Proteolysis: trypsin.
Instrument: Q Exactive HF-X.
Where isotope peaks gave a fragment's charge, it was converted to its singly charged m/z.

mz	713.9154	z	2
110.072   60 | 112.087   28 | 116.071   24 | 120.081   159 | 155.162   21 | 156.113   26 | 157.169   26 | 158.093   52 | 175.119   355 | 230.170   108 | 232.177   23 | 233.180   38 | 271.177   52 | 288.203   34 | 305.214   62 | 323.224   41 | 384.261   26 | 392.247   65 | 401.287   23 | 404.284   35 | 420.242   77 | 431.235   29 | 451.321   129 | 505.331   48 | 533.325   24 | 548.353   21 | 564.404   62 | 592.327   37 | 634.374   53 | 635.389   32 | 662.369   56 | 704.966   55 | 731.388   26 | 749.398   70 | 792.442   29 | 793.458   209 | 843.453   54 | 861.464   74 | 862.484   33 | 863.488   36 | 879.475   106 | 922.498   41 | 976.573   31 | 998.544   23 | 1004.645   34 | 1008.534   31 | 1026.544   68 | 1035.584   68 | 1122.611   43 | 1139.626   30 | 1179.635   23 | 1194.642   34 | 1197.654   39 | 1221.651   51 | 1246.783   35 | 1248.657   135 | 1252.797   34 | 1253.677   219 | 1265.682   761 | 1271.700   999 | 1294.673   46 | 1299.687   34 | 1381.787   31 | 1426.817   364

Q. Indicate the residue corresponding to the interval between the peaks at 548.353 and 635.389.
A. Delta = 87.036; match: serine (S) (residue mass 87.032).

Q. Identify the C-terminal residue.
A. Residue: arginine (R).

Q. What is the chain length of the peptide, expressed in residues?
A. Number of residues: 10.

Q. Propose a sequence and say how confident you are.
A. (tmtpro)-SLEGTSFLLR
How sure: confident
Also possible: none

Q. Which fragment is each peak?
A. {"immonium R-NH3": 112.087, "immonium F": 120.081, "y1-NH3": 158.093, "y1": 175.119, "y2-NH3": 271.177, "y2": 288.203, "whole tag": 305.214, "y3-NH3": 384.261, "b1": 392.247, "y3": 401.287, "b2": 505.331, "y4": 548.353, "b3": 634.374, "y5": 635.389, "b5": 792.442, "y7": 793.458, "b6-H2O": 861.464, "b6": 879.475, "y8": 922.498, "a7": 998.544, "b7-H2O": 1008.534, "b7": 1026.544, "y9": 1035.584, "b8": 1139.626, "p": 1426.817}

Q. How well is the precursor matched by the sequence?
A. The deviation from the calculated m/z of 713.9149 is +0.7 ppm.

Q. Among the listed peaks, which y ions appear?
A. y1, y2, y3, y4, y5, y7, y8 and y9.

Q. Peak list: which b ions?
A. b1, b2, b3, b5, b6, b7 and b8.